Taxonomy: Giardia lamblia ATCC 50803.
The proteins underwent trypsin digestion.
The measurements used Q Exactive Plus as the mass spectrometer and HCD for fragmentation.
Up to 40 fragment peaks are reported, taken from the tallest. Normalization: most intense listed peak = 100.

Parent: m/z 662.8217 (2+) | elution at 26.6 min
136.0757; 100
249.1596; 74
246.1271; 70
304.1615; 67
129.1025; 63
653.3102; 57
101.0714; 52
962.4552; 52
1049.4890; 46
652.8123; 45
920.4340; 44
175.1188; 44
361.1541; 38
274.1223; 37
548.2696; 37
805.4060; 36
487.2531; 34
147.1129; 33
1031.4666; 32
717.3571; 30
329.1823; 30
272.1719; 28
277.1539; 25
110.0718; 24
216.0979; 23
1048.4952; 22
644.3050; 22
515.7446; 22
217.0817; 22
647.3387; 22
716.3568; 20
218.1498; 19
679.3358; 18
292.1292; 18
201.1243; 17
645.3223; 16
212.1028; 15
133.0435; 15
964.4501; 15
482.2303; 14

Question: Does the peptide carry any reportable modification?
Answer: No modifications to list.

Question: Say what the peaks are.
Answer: 147.1129 (y1 +K), 218.1498 (y2 +A), 548.2696 (y6), 647.3387 (y7 +V), 805.4060 (y9 +GT), 920.4340 (y10 +D), 1048.4952 (y11 +Q), 277.1539 (b2 +IY), 129.1025 (y1-H2O), 201.1243 (y2-NH3), 1031.4666 (y11-NH3), 515.7446 (y11-H2O²⁺), 249.1596 (a2), 216.0979 (int. GGT), 101.0714 (immonium Q), 136.0757 (immonium Y)

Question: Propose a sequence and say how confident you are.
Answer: IYQDGTVGGTDAK, firm

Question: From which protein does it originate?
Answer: Dynein heavy chain, cytoplasmic (GL50803_0037985, A0A644F001, Giardia intestinalis), residues 104 to 116.

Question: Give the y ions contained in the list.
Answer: y1, y2, y6, y7, y9, y10 and y11.

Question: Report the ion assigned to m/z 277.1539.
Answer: Ion b2 is the peak at m/z 277.1539: the first 2 residues (IY), charge 1+.